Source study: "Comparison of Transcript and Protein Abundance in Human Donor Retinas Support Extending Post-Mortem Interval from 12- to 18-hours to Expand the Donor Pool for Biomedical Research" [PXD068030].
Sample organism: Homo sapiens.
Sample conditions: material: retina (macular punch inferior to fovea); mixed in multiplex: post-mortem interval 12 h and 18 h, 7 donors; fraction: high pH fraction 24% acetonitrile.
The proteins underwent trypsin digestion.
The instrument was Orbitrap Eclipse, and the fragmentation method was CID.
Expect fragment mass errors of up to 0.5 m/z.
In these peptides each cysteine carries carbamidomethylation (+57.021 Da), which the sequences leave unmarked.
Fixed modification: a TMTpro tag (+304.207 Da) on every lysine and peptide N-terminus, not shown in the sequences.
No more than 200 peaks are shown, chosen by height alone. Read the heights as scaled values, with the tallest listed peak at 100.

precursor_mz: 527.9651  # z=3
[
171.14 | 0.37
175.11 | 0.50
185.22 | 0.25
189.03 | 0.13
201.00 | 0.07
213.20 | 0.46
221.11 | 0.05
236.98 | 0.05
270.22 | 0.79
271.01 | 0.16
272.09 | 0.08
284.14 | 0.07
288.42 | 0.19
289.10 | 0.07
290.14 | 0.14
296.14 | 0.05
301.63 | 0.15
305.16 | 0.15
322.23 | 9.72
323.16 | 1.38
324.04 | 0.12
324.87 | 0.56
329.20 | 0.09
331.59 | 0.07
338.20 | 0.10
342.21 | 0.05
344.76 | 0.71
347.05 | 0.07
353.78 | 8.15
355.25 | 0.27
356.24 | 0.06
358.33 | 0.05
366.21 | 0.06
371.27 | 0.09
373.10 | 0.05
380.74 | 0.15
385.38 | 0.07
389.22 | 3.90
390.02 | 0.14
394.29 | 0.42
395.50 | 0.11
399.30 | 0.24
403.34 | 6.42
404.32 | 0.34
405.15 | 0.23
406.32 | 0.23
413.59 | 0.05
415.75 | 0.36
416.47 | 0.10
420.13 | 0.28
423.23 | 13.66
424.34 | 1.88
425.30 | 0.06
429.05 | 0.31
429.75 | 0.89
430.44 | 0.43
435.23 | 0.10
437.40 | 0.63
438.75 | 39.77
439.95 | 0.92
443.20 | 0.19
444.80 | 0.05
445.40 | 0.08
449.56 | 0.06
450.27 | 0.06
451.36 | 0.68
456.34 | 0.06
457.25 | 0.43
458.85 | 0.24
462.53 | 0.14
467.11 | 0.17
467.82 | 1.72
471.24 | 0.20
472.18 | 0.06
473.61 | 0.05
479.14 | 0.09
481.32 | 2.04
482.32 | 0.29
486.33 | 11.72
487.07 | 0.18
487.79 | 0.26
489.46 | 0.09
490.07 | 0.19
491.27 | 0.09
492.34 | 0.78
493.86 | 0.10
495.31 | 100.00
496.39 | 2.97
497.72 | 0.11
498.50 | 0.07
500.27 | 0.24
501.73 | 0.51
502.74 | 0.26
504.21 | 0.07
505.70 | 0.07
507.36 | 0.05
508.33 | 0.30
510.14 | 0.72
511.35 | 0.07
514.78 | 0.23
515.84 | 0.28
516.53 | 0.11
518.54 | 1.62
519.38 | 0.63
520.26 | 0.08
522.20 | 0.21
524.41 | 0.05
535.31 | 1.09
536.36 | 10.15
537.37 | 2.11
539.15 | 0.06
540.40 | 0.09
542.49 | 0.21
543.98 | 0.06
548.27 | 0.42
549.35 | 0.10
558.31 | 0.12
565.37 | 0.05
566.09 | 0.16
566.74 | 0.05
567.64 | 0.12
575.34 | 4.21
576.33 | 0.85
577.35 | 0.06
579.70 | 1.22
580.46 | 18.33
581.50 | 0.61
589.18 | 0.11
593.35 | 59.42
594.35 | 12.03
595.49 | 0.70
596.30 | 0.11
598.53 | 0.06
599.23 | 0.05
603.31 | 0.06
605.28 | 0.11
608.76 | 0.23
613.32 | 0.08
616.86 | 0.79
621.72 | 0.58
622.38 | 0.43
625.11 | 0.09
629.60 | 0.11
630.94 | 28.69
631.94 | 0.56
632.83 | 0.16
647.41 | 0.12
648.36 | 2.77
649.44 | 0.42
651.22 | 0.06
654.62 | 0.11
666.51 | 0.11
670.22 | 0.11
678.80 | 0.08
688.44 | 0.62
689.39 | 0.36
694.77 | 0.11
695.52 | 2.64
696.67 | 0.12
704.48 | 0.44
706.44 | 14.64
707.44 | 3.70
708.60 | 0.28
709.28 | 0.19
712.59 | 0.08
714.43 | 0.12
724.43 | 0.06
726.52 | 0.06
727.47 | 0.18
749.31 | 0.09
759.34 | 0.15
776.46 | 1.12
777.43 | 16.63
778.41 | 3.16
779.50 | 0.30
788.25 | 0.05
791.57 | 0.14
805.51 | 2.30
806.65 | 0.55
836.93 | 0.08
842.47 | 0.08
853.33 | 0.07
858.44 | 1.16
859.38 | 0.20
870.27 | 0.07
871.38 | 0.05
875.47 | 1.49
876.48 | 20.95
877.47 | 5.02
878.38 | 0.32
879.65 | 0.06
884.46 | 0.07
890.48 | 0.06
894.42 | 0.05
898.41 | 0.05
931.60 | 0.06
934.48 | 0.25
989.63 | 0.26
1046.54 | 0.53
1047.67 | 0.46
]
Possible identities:
  DDLEVIGLTFR | 0.98
Chemical formula: C65[13C]7H117N15[15N]2O22
Calculated monoisotopic mass: 1580.8735 Da
Error: +0.0 ppm
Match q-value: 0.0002
Peak annotations: y_2 322.23 | y_3 423.23 | y_4 536.36 | y_5 593.35 | y_6 706.44 | y_6^2 353.78 | y_7 805.51 | y_7^2 403.34 | b_3 648.36 | b_4 777.43 | b_4^2 389.22 | b_5 876.48 | b_5^2 438.75 | b_6^2 495.31 | b_8^2 580.46 | b_9^2 630.94 | y_5-18 575.34 | b_6-18^2 486.33 | b_10-18^2 695.52 | y_3 isotope 424.34 | y_4 isotope 537.37 | y_5-18 isotope 576.33 | y_5 isotope 594.35 | b_3 isotope 649.44 | y_6 isotope 707.44 | b_4 isotope 778.41 | y_7 isotope 806.65 | b_5 isotope 877.47